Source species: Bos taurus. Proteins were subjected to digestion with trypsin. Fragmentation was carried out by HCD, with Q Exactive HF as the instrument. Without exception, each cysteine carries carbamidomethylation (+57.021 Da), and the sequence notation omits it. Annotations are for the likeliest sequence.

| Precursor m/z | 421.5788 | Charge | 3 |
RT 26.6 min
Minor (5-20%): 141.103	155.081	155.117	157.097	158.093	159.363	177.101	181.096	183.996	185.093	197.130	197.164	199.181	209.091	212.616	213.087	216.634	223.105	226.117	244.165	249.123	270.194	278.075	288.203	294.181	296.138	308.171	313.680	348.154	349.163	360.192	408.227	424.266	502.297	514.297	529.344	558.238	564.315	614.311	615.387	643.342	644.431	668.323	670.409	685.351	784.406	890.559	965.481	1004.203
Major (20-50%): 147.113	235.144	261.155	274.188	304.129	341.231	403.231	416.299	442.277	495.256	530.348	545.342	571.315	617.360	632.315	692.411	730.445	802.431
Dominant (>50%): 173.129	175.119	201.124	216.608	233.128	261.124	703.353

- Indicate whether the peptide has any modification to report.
  No modifications to list.

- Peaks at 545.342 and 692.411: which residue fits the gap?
  Observed difference: 147.069. Matching residue: phenylalanine (F). Residue mass: 147.068.

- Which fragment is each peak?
  b5	571.315
y4	545.342
y1	147.113
y3	416.299
b4	442.277
y5	692.411
b3	341.231
b4-H2O	424.266
b2	270.194
y7^3+	308.171

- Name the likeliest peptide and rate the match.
  #1 RLATEFELRK, 99%
Likely also present: ISPYVAHSFNK (3+), giving b2 201.124, y2 261.155, y3 408.227, y4 495.256, y5 632.315, y6 703.353, y8 965.481